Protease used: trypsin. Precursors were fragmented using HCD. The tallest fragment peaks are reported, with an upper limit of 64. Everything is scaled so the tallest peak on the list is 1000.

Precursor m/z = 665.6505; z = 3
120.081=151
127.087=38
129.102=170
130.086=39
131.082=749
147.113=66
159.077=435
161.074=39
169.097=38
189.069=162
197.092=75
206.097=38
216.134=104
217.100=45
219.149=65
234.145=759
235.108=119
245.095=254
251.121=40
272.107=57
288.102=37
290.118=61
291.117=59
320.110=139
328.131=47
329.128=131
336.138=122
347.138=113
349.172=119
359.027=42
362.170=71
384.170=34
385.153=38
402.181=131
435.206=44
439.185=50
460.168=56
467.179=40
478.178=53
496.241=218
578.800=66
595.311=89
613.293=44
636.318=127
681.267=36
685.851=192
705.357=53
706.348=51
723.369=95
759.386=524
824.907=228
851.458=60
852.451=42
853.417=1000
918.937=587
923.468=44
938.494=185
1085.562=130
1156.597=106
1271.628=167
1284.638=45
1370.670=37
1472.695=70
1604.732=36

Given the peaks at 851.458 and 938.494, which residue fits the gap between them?
The spacing comes out at 87.036. That corresponds to serine (S), residue mass 87.032.

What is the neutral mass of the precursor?
1993.930 Da; that is (m/z − 1.00728) times 3.

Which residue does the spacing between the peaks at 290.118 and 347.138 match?
The spacing of 57.020 matches glycine (G), whose residue mass is 57.021.

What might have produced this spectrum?
SAMGMFVDAFSKQVFDSK
Probability correct: 99%

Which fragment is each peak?
147.113  y1
234.145  y2
349.172  y3
496.241  y4
595.311  y5
723.369  y6
851.458  y7
938.494  y8
1085.562  y9
1156.597  y10
578.800  y10 2+
1271.628  y11
636.318  y11 2+
685.851  y12 2+
759.386  y13 2+
824.907  y14 2+
853.417  y15 2+
918.937  y16 2+
159.077  b2
290.118  b3
347.138  b4
478.178  b5
129.102  y1-H2O
130.086  y1-NH3
216.134  y2-H2O
705.357  y6-H2O
272.107  b3-H2O
329.128  b4-H2O
460.168  b5-H2O
131.082  a2
161.074  internal MG-CO
189.069  internal MG
235.108  internal FS
320.110  internal MGM
336.138  internal GMF
362.170  internal FVD
435.206  internal GMFV
467.179  internal MGMF
120.081  immonium F